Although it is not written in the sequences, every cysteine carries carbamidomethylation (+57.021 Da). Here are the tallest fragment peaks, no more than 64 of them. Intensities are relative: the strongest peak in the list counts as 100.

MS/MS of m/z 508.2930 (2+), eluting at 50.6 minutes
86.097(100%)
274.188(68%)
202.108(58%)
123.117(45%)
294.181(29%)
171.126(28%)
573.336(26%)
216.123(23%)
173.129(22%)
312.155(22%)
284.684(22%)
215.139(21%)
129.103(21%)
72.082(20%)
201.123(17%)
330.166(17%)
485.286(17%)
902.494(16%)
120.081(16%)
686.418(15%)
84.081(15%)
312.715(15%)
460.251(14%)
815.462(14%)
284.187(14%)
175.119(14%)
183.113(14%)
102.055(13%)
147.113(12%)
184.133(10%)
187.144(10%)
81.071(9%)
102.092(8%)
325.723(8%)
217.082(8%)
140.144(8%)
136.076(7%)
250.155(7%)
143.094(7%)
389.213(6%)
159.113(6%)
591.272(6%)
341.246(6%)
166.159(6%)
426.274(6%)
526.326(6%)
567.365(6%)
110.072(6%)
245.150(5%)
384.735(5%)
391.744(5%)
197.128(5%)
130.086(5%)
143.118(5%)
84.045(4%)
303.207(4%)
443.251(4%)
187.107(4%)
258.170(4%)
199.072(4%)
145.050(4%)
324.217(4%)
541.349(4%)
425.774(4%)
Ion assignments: [(175.12, "y1"), (460.25, "y4"), (573.34, "y5"), (686.42, "y6"), (815.46, "y7"), (201.12, "b2"), (330.17, "b3"), (443.25, "b4"), (183.11, "b2-H2O"), (312.16, "b3-H2O"), (173.13, "a2"), (72.08, "immonium V"), (84.05, "immonium E-H2O"), (86.10, "immonium L/I"), (102.06, "immonium E")]
Sequence: TVELISPTR 0.98
PTMs: none
Molecular formula: C44H78N12O15
Share of listed intensity explained: 34%
Backbone bonds with an ion: 5 of 8
Source protein: Enoyl-CoA hydratase (Esi_0009_0196, D8LTV0)
Position in protein: 47-55
Residues whose order the peaks leave open: T1-V2, S6-T8

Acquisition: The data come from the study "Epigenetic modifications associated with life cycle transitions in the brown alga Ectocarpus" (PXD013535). Origin (species): Ectocarpus siliculosus. Sample details: strain: Ec32; material: histones from isolated nuclei; extract: acid-extracted histones, SDS-PAGE gel band, protease digest. Cleavage enzyme: trypsin. Instrument used: Q Exactive HF-X. Fragmentation used: HCD.